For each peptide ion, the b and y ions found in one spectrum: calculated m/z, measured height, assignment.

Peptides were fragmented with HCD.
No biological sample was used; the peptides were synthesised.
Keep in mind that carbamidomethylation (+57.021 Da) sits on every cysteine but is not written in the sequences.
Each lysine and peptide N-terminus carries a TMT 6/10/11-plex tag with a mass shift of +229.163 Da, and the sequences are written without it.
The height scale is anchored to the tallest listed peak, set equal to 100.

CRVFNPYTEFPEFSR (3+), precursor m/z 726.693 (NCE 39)
175.119 66 y1
262.151 11 y2
273.655 30 b2^2
318.161 15 y5^2
323.189 5 b3^2
390.201 8 b1
391.695 3 y6^2
396.723 13 b4^2
409.219 55 y3
453.745 92 b5^2
502.271 91 b6^2
538.262 14 y4
546.302 8 b2
583.803 47 b7^2
634.326 28 b8^2
635.315 100 y5
645.370 5 b3
698.848 99 b9^2
772.382 34 b10^2
782.383 62 y6
792.439 9 b4
885.430 14 b12^2
906.482 30 b5
911.426 29 y7
1002.480 5 b14^2
1012.473 75 y8
1175.537 12 y9
1272.589 21 y10
1396.688 6 b9

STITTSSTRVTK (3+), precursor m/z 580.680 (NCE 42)
317.202 32 b1
376.276 68 y1
417.274 7 y5^2
418.250 50 b2
460.790 5 y6^2
477.323 100 y2
504.306 8 y7^2
531.334 56 b3
576.392 69 y3
582.825 17 b9^2
605.354 19 y9^2
632.382 44 b4
661.896 13 y10^2
682.883 13 b11^2
712.420 24 y11^2
733.429 22 b5
820.461 19 b6
907.493 11 b7
1209.700 11 y9

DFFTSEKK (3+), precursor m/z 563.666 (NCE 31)
345.197 63 b1
367.270 64 y2^2
376.276 25 y1
431.792 10 y3^2
475.308 22 y4^2
492.266 22 b2
525.832 37 y5^2
599.366 44 y6^2
639.334 17 b3
657.361 22 b7^2
672.900 100 y7^2
733.534 5 y2
740.382 11 b4
827.414 6 b5
862.576 2 y3
956.456 18 b6
1050.656 4 y5

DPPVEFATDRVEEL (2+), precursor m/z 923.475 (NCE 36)
132.102 2 y1
345.197 100 b1
442.250 6 b2
638.371 5 b4
645.357 20 y5
679.351 5 b10^2
751.380 10 y13^2
760.384 2 y6
767.414 10 b5
793.407 4 b12^2
857.928 2 b13^2
861.431 3 y7
932.468 5 y8
985.519 4 b7
1079.537 9 y9
1201.594 3 b9
1208.579 6 y10
1307.648 3 y11
1404.701 9 y12
1501.753 42 y13

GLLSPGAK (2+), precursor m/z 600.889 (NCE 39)
287.192 7 b1
376.276 6 y1
400.276 15 b2
504.334 3 y3
513.360 14 b3
600.392 26 b4
601.387 100 y4
688.419 12 y5
754.466 1 b6
801.503 4 y6
825.503 2 b7
914.587 1 y7

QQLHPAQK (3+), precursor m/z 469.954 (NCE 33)
288.189 2 y3^2
336.716 100 y4^2
358.229 6 b1
368.719 34 b4^2
376.276 26 y1
405.245 5 y5^2
417.245 4 b5^2
452.764 8 b6^2
486.287 34 b2
504.334 51 y2
516.793 4 b7^2
525.817 2 y7^2
575.371 40 y3
599.371 81 b3
672.424 75 y4
736.430 47 b4

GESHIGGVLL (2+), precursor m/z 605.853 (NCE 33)
245.186 7 y2
377.208 14 b5^2
405.719 15 b6^2
416.234 2 b2
434.230 100 b7^2
483.764 86 b8^2
503.266 3 b3
540.306 23 b9^2
640.325 21 b4
753.409 5 b5
810.431 1 b6
867.452 3 b7
966.521 3 b8

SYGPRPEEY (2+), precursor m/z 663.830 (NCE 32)
182.081 21 y1
311.124 7 y2
317.202 28 b1
395.724 100 b5^2
480.266 28 b2
508.772 81 b7^2
537.219 42 y4
537.287 43 b3
573.293 94 b8^2
790.441 21 b5
847.394 40 y7
1010.458 49 y8
1016.536 4 b7